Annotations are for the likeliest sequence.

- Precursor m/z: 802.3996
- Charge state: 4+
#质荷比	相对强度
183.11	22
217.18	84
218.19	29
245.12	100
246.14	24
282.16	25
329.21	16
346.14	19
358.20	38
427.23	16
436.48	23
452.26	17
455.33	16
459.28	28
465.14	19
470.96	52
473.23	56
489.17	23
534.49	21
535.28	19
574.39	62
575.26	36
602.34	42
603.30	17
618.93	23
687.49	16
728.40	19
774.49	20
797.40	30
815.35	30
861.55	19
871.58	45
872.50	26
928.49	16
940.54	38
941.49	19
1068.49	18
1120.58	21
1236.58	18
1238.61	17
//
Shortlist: no reliable match

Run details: The specimen is from Mus musculus. Acquisition instrument: Orbitrap Fusion Lumos. Low-resolution MS/MS; allow 0.5 m/z on fragment masses.